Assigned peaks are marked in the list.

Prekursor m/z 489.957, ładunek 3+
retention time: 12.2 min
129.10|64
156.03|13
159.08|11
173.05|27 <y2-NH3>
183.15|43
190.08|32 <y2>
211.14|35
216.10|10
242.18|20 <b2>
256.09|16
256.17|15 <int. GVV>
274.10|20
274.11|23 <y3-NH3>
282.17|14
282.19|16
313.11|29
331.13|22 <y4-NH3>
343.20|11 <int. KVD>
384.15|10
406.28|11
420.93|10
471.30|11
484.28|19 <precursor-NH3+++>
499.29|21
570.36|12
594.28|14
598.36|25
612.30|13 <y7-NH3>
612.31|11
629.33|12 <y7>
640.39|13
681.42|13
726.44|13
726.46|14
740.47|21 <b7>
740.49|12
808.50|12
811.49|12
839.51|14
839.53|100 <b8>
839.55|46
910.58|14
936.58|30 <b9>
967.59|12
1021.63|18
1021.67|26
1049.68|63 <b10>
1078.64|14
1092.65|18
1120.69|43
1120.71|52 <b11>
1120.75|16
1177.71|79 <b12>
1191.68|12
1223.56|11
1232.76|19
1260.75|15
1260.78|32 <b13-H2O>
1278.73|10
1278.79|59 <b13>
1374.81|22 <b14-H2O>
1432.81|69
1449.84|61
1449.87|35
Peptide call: IKVDKGVVPLAGTNG
Probability correct: 0.99
Modified residues: none
Molecular formula: C65H114N18O20
Calculated mass: 1466.8457 Da
Matched intensity: 41%
Backbone bonds with an ion: 8 of 14
Taxon: Homo sapiens
Residues whose order the peaks leave open: I1-K2, V3-V7, N14-G15

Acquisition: This sample is of Homo sapiens origin. Sample details: run type: fraction series; strain: IHW09090; material: HLA-homozygous B lymphoblastoid cells; medium: RPMI with 15% fetal bovine serum and sodium pyruvate; extract: HLA-DQ-bound peptides (SPVL3 antibody affinity eluate); fraction: RP-HPLC fraction 19. Note that the peptides were measured with no protease digestion. Mass spectrometer used: TripleTOF 5600.